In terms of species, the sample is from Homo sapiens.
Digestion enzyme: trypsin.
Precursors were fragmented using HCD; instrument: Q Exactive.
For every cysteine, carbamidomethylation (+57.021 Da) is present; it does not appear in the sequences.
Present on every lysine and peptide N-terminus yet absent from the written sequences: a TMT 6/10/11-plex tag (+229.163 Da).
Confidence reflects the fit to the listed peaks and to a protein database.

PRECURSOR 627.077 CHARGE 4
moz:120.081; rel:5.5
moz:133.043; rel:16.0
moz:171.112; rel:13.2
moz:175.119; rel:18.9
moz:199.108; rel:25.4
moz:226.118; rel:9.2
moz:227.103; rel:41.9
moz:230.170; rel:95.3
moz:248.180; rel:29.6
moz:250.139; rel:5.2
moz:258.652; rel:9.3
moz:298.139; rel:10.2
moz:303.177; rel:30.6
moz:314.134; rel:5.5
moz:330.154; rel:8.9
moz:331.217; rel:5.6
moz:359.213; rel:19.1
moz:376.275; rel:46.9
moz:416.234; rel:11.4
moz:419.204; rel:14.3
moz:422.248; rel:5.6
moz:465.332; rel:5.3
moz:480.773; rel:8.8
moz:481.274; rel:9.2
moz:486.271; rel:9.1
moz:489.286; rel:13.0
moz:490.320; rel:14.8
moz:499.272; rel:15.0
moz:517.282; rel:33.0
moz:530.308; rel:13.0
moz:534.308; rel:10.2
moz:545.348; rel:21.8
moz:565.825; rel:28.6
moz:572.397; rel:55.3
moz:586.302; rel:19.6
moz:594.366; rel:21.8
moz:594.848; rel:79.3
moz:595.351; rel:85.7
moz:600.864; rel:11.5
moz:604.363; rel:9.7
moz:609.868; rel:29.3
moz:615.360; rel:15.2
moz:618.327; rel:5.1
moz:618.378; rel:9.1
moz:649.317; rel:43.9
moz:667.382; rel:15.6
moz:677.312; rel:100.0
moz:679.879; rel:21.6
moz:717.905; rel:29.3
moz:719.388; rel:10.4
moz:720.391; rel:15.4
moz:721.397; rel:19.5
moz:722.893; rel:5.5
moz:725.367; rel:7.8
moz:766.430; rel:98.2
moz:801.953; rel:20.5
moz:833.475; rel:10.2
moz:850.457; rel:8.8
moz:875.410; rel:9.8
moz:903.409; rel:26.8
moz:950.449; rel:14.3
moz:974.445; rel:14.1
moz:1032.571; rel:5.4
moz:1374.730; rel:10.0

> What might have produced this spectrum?
1. EGTCPEAPTDECKPVK [0.99]

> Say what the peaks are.
imm(C(cam)) = 133.043; cleaved tag = 230.170; internal PEA = 298.139; internal PTD = 314.134; a1 = 331.217; b1 = 359.213; y1 = 376.275; b2 = 416.234; y4²⁺ = 465.332; a3 = 489.286; b3-H2O = 499.272; b3 = 517.282; y5²⁺ = 545.348; y3 = 572.397; y6-H2O²⁺ = 600.864; y6²⁺ = 609.868; a4 = 649.317; y7²⁺ = 667.382; b4 = 677.312; y8²⁺ = 717.905; y9²⁺ = 766.430; y10²⁺ = 801.953; a6 = 875.410; b6 = 903.409; b7 = 974.445

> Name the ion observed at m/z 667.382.
m/z 667.382 is identified as y7²⁺, representing the last 7 residues (DECKPVK), charge 2+.

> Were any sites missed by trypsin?
No, none.